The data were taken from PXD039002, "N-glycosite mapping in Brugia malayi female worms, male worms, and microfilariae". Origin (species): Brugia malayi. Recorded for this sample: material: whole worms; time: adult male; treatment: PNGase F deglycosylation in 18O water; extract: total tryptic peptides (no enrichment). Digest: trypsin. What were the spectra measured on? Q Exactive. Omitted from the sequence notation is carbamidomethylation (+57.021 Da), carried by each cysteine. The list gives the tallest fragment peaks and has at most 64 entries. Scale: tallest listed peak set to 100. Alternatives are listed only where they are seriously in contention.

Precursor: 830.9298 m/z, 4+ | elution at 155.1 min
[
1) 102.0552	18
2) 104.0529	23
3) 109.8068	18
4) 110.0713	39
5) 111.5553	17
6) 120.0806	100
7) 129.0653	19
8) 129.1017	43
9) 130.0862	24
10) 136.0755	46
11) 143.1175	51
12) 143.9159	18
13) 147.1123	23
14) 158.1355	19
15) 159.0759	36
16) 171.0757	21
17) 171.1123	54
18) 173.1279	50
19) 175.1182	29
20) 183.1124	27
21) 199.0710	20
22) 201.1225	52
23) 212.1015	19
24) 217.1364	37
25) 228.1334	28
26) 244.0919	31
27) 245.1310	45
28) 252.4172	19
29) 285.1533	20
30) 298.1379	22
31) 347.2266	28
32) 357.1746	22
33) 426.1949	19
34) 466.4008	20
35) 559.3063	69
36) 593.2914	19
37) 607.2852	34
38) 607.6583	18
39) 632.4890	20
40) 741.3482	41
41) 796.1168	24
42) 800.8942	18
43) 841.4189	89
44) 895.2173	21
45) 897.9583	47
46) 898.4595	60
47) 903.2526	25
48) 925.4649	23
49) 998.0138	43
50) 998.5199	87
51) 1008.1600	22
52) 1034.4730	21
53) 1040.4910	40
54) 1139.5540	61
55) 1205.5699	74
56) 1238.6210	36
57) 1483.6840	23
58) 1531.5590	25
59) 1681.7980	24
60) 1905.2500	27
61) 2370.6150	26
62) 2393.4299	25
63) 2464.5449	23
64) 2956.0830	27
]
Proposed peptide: AVNEQGAAVTSANISILGADSLVVDTQHPDSLK
How sure: fairly high
Not ruled out: nothing close
PTMs: none
Elemental formula: C141H234N40O52
Precursor error: +0.2 ppm
Share of listed intensity explained: 44%
Identified fragments:
102.06 immonium E
110.07 immonium H
129.10 y1-18
130.09 y1-17
143.12 a2
147.11 y1
171.11 b2
244.09 internal GAD
285.15 b3
347.23 y3
357.17 internal LGAD
559.31 y5
741.35 b8
841.42 y16^2
897.96 y17^2
898.46 y17^2 isotope
925.46 y8
998.01 y19^2
998.52 y19^2 isotope
1040.49 y9
1139.55 y10
1238.62 y11